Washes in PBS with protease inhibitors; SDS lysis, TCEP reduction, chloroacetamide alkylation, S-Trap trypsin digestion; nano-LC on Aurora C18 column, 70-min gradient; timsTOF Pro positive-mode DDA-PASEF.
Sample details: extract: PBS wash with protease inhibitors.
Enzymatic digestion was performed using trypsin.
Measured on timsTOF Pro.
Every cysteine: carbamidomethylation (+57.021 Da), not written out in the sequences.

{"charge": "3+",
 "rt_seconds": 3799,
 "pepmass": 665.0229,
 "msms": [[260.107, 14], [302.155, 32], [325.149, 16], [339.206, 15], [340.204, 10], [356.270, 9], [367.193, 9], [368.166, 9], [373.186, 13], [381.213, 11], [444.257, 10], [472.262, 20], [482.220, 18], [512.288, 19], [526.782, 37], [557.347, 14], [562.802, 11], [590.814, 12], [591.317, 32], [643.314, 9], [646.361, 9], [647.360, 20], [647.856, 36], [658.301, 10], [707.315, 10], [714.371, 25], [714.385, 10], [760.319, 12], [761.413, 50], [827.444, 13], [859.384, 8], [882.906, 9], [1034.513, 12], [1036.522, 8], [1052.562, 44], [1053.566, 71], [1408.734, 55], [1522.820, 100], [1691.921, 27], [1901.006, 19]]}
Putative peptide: LGMAVLDLGAPQLAMHSIR (prob. 99%)
Chemical formula: C87H149N25O24S2; Calculated monoisotopic mass: 1992.0649 Da; Precursor mass error: -9.0 ppm; Bonds covered: 10 of 18; Measured neutral mass: 1992.047 Da
Peak labels: 512.288 y4, 714.371 y6, 827.444 y7, 1052.562 y9, 526.782 y9^2, 590.814 y11^2, 647.360 y12^2, 1408.734 y13, 761.413 y14^2, 1691.921 y16, 302.155 b3, 373.186 b4, 472.262 b5, 260.107 int(GMA)